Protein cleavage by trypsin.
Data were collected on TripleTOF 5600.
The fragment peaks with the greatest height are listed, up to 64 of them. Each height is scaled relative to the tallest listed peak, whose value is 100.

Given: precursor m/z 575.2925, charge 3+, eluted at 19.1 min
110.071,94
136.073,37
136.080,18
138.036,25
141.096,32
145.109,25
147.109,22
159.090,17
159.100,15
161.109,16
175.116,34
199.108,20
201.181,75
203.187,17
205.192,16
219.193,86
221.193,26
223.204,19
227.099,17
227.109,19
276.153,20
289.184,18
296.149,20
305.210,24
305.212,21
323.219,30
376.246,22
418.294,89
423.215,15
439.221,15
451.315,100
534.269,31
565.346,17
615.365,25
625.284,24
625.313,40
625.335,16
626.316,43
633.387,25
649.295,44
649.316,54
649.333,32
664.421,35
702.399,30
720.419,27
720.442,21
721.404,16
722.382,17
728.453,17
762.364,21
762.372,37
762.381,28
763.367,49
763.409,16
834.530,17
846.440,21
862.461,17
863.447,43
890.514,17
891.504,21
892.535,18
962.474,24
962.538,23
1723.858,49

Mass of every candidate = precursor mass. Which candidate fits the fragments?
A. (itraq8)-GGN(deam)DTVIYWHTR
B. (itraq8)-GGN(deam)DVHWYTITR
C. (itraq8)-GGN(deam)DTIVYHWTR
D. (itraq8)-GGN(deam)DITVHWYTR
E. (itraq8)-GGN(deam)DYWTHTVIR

(itraq8)-GGN(deam)DITVHWYTR (D). Matched fragment ions of the b and y series: 3 for A, 2 for B, 4 for C, 8 for D and 2 for E.

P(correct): 0.95
Peak annotations: 110.071: imm. H | 159.090: imm. W | 175.116: y_1 | 305.212: cleaved tag | 423.215: VHW internal | 439.221: y_3 | 625.313: y_4 | 649.316: b_4 | 762.372: y_5 | 762.381: b_5 | 863.447: b_6 | 962.474: y_7 | 1723.858: parent